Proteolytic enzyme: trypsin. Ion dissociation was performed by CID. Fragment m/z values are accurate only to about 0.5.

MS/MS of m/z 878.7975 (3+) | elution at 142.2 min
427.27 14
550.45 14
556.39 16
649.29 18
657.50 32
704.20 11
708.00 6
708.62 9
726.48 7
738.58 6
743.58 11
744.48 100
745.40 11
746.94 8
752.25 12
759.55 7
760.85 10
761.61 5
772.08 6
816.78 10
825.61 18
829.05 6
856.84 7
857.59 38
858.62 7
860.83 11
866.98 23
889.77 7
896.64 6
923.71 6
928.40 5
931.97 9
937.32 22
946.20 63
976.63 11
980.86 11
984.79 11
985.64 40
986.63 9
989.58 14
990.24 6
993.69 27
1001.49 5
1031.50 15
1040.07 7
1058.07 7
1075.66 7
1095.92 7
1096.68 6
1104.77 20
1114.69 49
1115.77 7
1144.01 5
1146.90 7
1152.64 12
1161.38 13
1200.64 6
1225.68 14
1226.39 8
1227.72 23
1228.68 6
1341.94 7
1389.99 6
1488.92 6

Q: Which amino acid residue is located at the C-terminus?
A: Arginine, R.

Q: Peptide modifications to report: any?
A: Yes. Modification entry: a heavy SILAC label on K2 and a heavy SILAC label on R23.

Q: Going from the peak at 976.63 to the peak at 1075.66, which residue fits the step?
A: Gap 99.03: valine (V), residue mass 99.07.

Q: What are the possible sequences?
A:
* VK(+8)NGLEPTEVANFLEQLSTEIER(+10), 0.99

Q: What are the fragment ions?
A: 427.27 is y3, 556.39 is y4, 657.50 is y5, 744.48 is y6, 857.59 is y7, 985.64 is y8, 1114.69 is y9, 1227.72 is y10, 1488.92 is y12, 993.69 is y17^2, 1058.07 is y18^2, 976.63 is b9, 1075.66 is b10, 760.85 is b14^2, 825.61 is b15^2, 889.77 is b16^2, 946.20 is b17^2, 989.58 is b18^2, 1040.07 is b19^2, 1104.77 is b20^2, 1161.38 is b21^2, 1225.68 is b22^2, 726.48 is y6-H2O, 984.79 is y17-H2O^2, 752.25 is b14-H2O^2, 937.32 is b17-H2O^2, 980.86 is b18-H2O^2, 745.40 is y6 isotope, 858.62 is y7 isotope, 986.63 is y8 isotope, 1115.77 is y9 isotope, 1228.68 is y10 isotope

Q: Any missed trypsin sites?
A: Missed sites: 0.

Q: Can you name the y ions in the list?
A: y3, y4, y5, y6, y7, y8, y9, y10, y12, y17 and y18.